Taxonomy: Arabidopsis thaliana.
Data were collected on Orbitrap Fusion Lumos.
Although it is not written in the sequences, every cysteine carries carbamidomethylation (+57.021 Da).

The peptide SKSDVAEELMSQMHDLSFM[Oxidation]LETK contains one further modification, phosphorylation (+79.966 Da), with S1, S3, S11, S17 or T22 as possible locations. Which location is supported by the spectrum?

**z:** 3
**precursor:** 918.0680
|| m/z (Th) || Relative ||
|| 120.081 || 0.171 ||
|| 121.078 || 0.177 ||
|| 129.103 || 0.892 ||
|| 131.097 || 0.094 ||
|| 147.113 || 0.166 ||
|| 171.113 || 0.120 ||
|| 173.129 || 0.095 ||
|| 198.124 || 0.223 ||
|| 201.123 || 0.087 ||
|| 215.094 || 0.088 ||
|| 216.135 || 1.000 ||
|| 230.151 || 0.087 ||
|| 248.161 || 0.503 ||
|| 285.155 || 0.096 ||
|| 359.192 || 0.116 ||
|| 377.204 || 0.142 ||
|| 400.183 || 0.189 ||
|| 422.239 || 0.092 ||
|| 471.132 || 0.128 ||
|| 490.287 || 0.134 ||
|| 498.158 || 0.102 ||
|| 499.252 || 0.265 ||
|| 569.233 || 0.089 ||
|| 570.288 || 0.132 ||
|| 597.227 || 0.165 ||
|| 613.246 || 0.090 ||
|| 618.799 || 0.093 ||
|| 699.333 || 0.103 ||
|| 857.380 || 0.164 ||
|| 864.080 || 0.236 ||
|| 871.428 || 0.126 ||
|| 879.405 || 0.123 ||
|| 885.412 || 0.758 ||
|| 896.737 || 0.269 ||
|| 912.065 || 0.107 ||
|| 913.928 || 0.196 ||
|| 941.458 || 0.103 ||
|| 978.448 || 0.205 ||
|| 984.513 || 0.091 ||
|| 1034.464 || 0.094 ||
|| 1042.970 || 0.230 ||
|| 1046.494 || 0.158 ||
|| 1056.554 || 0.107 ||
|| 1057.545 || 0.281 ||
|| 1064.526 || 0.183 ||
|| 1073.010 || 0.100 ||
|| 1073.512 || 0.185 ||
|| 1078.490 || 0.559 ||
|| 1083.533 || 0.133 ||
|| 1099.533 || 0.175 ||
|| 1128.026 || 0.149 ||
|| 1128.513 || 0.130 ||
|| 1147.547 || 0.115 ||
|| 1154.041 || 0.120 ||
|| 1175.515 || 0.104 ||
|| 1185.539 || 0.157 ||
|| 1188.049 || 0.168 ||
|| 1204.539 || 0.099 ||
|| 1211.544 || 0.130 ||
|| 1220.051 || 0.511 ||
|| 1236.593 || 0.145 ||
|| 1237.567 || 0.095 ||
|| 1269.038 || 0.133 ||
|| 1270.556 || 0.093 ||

The site turns out to be S3: SKS[Phospho]DVAEELMSQMHDLSFM[Oxidation]LETK. ion(s): b2 at 216.135 and y21^2+ at 1269.038 | fits: S3 | does not fit: S1. The evidence from y16^2+ at 978.448, y17^2+ at 1042.970 and y18^2+ at 1078.490 fits S3 and not S11. Compatible with y16^2+ at 978.448, y17^2+ at 1042.970 and y18^2+ at 1078.490: S3. Not compatible: S17.

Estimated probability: 98%
Annotated peaks: 216.135: b2, 129.103: y1-H2O, 885.412: parent-H3PO4^3+, 1078.490: y18^2+, 1220.051: y21-H3PO4^2+, 248.161: y2, 896.737: parent-CH4SO^3+, 499.252: b5-H3PO4, 1042.970: y17^2+, 198.124: b2-H2O, 978.448: y16^2+, 913.928: y15^2+, 400.183: b4-H3PO4, 1099.533: y9, 120.081: Imm-F, 147.113: y1, 597.227: b5, 857.380: y14^2+, 1046.494: y18-CH4SO^2+, 1185.539: y20^2+, 1128.026: y19^2+, 1236.593: y10, 377.204: y3, 490.287: y4, 1269.038: y21^2+, 570.288: b6-H3PO4, 1128.513: y19^2+ isotope, 871.428: y7, 171.113: internal VA, 359.192: y3-H2O, 912.065: parent-H2O^3+, 941.458: b9-H3PO4, 699.333: b7-H3PO4, 498.158: b4, 285.155: b3-H3PO4, 173.129: internal LS-CO, 1034.464: y17-NH3^2+, 618.799: y10^2+, 984.513: y8, 569.233: a5, 201.123: internal LS, 230.151: y2-H2O